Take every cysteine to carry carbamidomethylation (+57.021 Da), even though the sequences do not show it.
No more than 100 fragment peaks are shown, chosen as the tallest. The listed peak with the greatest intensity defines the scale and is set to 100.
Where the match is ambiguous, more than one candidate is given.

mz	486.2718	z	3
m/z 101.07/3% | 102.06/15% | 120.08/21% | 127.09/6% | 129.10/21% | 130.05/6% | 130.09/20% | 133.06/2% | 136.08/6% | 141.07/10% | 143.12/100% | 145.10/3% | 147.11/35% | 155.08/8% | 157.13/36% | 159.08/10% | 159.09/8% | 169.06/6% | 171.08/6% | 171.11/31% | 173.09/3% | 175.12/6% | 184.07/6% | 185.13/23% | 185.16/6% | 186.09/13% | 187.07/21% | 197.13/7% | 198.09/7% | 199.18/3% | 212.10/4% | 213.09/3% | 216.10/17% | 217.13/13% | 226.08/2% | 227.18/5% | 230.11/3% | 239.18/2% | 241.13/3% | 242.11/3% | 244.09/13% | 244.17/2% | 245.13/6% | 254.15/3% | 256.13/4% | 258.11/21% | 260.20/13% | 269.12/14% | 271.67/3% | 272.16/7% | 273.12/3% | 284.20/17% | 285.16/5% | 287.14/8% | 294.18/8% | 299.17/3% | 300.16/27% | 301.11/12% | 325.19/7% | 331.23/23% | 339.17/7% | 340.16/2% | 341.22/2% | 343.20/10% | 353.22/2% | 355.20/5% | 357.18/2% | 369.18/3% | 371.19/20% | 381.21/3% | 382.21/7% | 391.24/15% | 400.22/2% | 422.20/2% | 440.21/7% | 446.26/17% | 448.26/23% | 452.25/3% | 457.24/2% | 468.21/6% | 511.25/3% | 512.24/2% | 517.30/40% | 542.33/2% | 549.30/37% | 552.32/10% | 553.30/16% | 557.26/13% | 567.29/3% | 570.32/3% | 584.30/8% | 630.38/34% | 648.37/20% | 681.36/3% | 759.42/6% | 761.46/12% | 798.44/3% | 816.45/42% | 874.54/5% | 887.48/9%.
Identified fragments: E immonium = 102.06; y1-H2O = 129.10; y1-NH3 = 130.09; a2 = 143.12; y1 = 147.11; b2 = 171.11; int. TAG-H2O = 212.10; int. TAG = 230.11; int. AGE = 258.11; y2 = 260.20; int. ANT-H2O = 269.12; b3 = 284.20; int. ANT = 287.14; int. LAN = 299.17; int. GEL = 300.16; y3 = 331.23; int. AGEL = 371.19; int. LANT = 400.22; y4 = 446.26; b5-NH3 = 452.25; y5 = 517.30; a6 = 542.33; b6-H2O = 552.32; b6-NH3 = 553.30; b6 = 570.32; y6 = 630.38; b8-NH3 = 681.36; y7 = 759.42; y8-H2O = 798.44; y8 = 816.45; y9 = 887.48
Plausible peptides:
1) GLLANTAGELADAIK (high)
Calculated monoisotopic mass: 1455.7933 Da | Error: +0.2 ppm | Protein's organism: Neurospora crassa | Observed mass: 1455.794 Da | Stretches of unproven order: G1-L2, A4-T6

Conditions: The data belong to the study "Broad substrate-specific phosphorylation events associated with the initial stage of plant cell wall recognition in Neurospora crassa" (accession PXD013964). In terms of species, the sample is from Neurospora crassa. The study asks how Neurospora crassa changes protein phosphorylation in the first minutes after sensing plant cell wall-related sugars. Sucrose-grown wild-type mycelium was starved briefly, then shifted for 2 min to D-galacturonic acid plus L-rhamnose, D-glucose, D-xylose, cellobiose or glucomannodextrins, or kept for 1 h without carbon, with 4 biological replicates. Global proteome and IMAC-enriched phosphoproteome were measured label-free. Sample conditions: strain: FGSC 2489; genotype: wild type; medium: Vogel's salts, pre-grown on 2% sucrose; treatment: D-galacturonic acid + L-rhamnose; dose: 1 mM each; time: 2 minute. Cleavage enzyme: trypsin. The mass spectrometer was Q Exactive.